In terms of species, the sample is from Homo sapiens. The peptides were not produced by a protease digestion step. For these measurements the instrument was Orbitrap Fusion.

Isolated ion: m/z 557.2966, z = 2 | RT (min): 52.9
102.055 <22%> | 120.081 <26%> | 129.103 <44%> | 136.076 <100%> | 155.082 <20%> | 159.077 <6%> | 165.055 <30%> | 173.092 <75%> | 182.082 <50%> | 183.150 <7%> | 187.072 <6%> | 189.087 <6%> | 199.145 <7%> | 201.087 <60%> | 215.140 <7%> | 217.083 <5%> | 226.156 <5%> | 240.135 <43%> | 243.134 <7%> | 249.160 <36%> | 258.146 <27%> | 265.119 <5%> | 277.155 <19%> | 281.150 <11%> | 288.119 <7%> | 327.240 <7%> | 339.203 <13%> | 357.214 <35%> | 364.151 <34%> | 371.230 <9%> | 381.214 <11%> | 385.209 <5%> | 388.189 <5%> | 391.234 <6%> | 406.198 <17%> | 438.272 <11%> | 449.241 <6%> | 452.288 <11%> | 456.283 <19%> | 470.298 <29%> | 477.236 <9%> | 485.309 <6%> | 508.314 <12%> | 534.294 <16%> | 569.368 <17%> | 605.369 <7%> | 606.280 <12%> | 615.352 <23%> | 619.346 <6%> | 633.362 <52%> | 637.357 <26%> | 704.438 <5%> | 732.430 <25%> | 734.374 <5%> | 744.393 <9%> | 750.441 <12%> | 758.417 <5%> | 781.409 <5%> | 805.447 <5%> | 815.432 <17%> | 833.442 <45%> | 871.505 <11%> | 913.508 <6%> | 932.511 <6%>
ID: AEYIEKVVY
Posterior probability: 0.99
Molecular formula: C53H80N10O16 | Monoisotopic mass: 1112.5754 Da | Error: +2.9 ppm | Intensity explained: 71% | Bond coverage: 7 of 8 | Protein: Laminin subunit beta-1 (LAMB1, P07942) | Location: 1669-1677 | Species: Homo sapiens | Precursor neutral mass: 1112.579 Da | Order not shown by the fragments: A1-E2
Ion assignments:
* 136.076 = imm Y
* 173.092 = a2
* 201.087 = b2
* 182.082 = y1
* 833.442 = b7
* 240.135 = int. EK-H2O
* 249.160 = int. YI-CO
* 357.214 = int. EKV
* 364.151 = b3
* 470.298 = int. IEKV
* 258.146 = int. EK
* 637.357 = y5
* 732.430 = y6-H2O
* 102.055 = imm E
* 277.155 = int. YI
* 456.283 = int. EKVV
* 406.198 = int. EYI
* 815.432 = b7-H2O
* 534.294 = int. YIEK
* 339.203 = int. EKV-H2O
* 606.280 = b5
* 508.314 = y4
* 750.441 = y6
* 281.150 = y2
* 371.230 = int. IEK
* 477.236 = b4
* 215.140 = int. IE-CO
* 199.145 = int. VV
* 243.134 = int. IE
* 327.240 = int. KVV
* 449.241 = a4
* 932.511 = b8
* 913.508 = y7
* 619.346 = y5-H2O
* 388.189 = int. EYI-H2O
* 734.374 = b6
* 805.447 = a7